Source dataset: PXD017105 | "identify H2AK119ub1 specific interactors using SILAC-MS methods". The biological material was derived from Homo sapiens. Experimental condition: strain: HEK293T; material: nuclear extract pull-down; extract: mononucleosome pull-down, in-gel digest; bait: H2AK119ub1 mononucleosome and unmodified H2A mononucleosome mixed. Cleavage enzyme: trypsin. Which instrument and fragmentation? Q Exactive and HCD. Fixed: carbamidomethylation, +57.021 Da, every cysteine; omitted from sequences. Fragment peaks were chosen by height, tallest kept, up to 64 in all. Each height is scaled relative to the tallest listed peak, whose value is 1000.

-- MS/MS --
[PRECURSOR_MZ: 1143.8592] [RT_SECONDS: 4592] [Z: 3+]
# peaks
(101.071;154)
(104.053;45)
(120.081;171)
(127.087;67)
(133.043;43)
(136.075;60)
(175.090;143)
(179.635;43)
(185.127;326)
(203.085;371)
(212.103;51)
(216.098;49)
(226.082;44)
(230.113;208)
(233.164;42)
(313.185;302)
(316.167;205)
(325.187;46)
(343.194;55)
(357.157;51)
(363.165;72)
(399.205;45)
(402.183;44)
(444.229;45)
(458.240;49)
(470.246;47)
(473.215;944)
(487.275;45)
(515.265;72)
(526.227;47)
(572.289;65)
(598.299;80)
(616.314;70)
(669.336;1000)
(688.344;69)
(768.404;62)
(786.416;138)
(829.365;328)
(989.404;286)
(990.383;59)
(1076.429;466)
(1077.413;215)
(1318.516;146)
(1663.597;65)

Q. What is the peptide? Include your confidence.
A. AMLAGATAVYSQFITQLTDENQSCCPVCQR[Label:13C(6)15N(4)] (high)

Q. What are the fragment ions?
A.
  185.127 y1 +R[Label:13C(6)15N(4)]
  313.185 y2 +Q
  473.215 y3 +C
  572.289 y4 +V
  669.336 y5 +P
  829.365 y6 +C
  989.404 y7 +C
  1076.429 y8 +S
  1318.516 y10 +NQ
  203.085 b2 +AM
  316.167 b3 +L
  444.229 b5 +AG
  515.265 b6 +A
  616.314 b7 +T
  786.416 b9 +AV
  598.299 b7-H2O
  768.404 b9-H2O
  175.090 a2
  212.103 internal-TQ-H2O
  216.098 internal-SQ
  230.113 internal-TQ
  325.187 internal-ITQ-H2O
  343.194 internal-ITQ
  357.157 internal-CPV
  363.165 internal-SQF
  526.227 internal-YSQF
  101.071 Imm-Q
  104.053 Imm-M
  120.081 Imm-F
  133.043 Imm-C(cam)
  136.075 Imm-Y

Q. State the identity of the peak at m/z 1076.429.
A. m/z 1076.429 = y8; the last 8 residues (SCCPVCQR), charge 1+.